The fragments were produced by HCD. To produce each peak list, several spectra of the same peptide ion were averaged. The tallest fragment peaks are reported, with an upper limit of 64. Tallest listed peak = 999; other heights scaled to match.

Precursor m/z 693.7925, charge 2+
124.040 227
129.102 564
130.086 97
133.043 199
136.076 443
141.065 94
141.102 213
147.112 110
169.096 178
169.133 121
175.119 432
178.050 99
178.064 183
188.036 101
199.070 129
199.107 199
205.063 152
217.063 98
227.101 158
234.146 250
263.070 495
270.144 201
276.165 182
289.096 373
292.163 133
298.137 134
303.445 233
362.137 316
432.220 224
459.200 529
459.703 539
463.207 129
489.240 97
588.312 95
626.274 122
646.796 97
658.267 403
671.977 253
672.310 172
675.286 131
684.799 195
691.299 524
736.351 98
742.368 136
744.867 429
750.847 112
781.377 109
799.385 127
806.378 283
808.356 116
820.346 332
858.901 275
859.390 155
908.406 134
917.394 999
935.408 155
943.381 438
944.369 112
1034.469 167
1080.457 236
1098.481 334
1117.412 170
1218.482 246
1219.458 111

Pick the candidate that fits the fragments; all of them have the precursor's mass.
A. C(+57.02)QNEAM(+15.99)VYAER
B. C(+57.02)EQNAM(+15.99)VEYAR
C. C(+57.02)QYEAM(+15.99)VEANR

Answer C: C(+57.02)QYEAM(+15.99)VEANR. b and y ions matched: 3 for A, 1 for B and 7 for C.

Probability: 99%
Labelled peaks:
ion	m/z
y1 +R	175.119
y4 +EAN	489.240
y5 +V	588.312
y7 +AM(+15.99)	806.378
y8 +E	935.408
y9 +Y	1098.481
b2 +C(+57.02)Q	289.096
y8-H2O	917.394
y8-H2O^2+	459.200
y8-NH3^2+	459.703
y9-H2O	1080.457
a1	133.043
precursor-H2O^2+	684.799
imm Y	136.076